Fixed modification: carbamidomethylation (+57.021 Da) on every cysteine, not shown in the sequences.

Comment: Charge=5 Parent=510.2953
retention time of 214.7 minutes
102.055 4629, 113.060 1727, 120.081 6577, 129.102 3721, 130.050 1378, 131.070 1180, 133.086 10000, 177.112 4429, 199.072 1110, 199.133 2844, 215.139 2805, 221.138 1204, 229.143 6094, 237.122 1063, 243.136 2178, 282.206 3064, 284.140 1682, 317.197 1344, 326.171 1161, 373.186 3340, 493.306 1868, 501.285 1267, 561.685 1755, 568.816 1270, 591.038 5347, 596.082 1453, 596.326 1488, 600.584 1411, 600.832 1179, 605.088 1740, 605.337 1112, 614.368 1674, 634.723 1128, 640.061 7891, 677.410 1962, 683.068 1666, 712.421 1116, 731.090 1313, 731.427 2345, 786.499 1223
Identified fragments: 102.055 (E immonium), 120.081 (F immonium), 215.139 (a2), 243.136 (b2), 373.186 (y3), 501.285 (y4), 591.038 (y15^3), 614.368 (y5), 640.061 (y16^3), 683.068 (b18^3), 731.090 (y19^3), 731.427 (y19^3 iso1), 786.499 (y13^2)
Sequence: IENGSEFAQKLLKKFSLLKPWA, probability 90%
Chemical formula: C121H191N29O31
Monoisotopic mass: 2546.4261 Da
Backbone bonds with an ion: 8 of 21
Protein: Extracellular glycoprotein lacritin (LACRT, Q9GZZ8)
Position in protein: 117-138
Protein's organism: Homo sapiens
Residues the ladder does not order: I1-E2, G4-E6, A8-Q9, K10-L17, P20-A22

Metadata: Organism of origin: Homo sapiens. The sample: material: breast tumour tissue (FFPE) spiked with super-SILAC mix. Fragmentation technique: HCD.